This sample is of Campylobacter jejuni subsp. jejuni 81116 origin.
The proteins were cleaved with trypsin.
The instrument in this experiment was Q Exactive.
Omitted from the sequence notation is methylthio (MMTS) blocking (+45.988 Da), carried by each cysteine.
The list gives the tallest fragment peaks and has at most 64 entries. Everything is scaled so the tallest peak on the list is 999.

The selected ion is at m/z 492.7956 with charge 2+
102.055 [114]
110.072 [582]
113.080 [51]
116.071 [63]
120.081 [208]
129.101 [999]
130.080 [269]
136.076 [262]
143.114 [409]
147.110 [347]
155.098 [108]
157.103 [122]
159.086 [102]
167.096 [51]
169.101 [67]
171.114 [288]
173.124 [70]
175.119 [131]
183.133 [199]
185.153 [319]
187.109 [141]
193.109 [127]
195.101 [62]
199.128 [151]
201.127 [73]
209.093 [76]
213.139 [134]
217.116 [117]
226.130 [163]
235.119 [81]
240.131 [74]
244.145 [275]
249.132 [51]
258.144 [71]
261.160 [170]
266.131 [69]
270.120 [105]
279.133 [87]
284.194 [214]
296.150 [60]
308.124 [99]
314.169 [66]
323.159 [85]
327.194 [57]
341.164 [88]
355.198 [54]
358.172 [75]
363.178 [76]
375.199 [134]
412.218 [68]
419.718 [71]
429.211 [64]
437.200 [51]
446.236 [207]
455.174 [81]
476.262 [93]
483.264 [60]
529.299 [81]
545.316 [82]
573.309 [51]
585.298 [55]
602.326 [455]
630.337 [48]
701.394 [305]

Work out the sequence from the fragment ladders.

Precursor neutral mass is 983.577 Da (m/z 492.7956, charge state 2+).

Here is the y series, read from the C-terminus and starting from water plus a proton (19.018):
y1 147.110: +128.092 = K
y2 261.160: +114.050 = N
y3 375.199: +114.039 = N
y4 446.236: +71.037 = A
y? 602.326: +156.090 = a gap that could be R, or G + V
y? 701.394: +99.068 = V
End of the y ladder to MH+: 283.19 = a stretch that the mass alone does not identify

Beginning at a proton (1.007), read the b ions from the N-terminus:
b2 171.114: +170.107 = a gap that could be A + V, or G + L/I
b3 284.194: +113.080 = L/I

What the steps support is {170.107}LV{156.090}ANNK; they leave the rest open. L is written for L/I.

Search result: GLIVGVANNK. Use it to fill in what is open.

- GL: calculated 170.106, observed 170.107
- GV: calculated 156.090, observed 156.090
Its calculated mass is 983.576 Da, and the precursor gives 983.577.

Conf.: 99%
Fragment matches: 129.101 y1-H2O, 602.326 y6, 147.110 y1, 701.394 y7, 171.114 b2, 284.194 b3, 446.236 y4, 261.160 y2, 375.199 y3, 358.172 y3-NH3, 429.211 y4-NH3, 585.298 y6-NH3